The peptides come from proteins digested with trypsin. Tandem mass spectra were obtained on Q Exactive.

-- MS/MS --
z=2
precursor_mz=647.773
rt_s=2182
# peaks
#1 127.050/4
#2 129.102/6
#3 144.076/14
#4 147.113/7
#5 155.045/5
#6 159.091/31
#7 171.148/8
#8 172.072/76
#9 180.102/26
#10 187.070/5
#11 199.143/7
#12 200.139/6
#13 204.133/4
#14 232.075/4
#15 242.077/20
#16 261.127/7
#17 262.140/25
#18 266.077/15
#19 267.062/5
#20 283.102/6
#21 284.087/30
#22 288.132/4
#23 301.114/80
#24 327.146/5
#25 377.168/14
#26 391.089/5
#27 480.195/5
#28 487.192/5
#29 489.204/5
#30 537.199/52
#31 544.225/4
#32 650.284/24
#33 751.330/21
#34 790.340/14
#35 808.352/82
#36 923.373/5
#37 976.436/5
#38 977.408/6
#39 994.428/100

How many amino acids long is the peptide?
Peptide length = 11 residues.

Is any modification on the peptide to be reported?
Reportable modification: yes; carbamidomethylation on C8.

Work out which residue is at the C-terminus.
Lysine, i.e. K.

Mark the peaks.
129.102 [y1-H2O] | 144.076 [a2] | 147.113 [y1] | 155.045 [b2-NH3] | 159.091 [immonium W] | 172.072 [b2] | 187.070 [int GE] | 262.140 [y2] | 283.102 [b3-H2O] | 284.087 [b3-NH3] | 301.114 [b3] | 377.168 [y3] | 391.089 [int C[Carbamidomethyl]DD] | 487.192 [b4] | 489.204 [y8-NH3^2] | 537.199 [y4] | 650.284 [y5] | 751.330 [y6] | 790.340 [y7-H2O] | 808.352 [y7] | 977.408 [y8-NH3] | 994.428 [y8]

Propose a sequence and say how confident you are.
NGEWGTIC[Carbamidomethyl]DDK
Confidence in the match: 0.99

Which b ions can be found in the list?
b2, b3 and b4.